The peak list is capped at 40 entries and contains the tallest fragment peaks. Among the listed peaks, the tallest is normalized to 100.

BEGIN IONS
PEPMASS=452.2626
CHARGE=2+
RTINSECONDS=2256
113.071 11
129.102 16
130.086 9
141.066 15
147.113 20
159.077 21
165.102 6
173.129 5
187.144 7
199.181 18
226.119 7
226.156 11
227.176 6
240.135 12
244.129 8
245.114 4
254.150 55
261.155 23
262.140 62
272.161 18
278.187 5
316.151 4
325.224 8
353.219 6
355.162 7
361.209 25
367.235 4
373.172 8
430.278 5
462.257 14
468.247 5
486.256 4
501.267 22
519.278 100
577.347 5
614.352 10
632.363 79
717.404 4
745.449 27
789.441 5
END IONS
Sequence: GTLLGTVDK, probability 99%
Modifications: none; Calculated monoisotopic mass: 902.5073 Da; Explained intensity: 80%; Bonds covered: 7 of 8; Protein: Eukaryotic translation initiation factor 3 subunit F (EIF3F, O00303); Residues: 118-126; Neutral mass: 902.511 Da; Order taken from the database: G1-T2
Ions assigned:
129.102,y1-H2O
130.086,y1-NH3
141.066,b2-H2O
147.113,y1
159.077,b2
199.181,internal LL-CO
227.176,internal LL
244.129,y2-H2O
245.114,y2-NH3
254.150,b3-H2O
262.140,y2
272.161,b3
316.151,internal TVD
361.209,y3
367.235,b4-H2O
373.172,internal GTVD
462.257,y4
501.267,y5-H2O
519.278,y5
614.352,y6-H2O
632.363,y6
745.449,y7

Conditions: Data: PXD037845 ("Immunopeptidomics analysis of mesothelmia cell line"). The sample was taken from Homo sapiens. Data were acquired on peptides that had not been treated with a protease. Spectra were acquired on Orbitrap Fusion.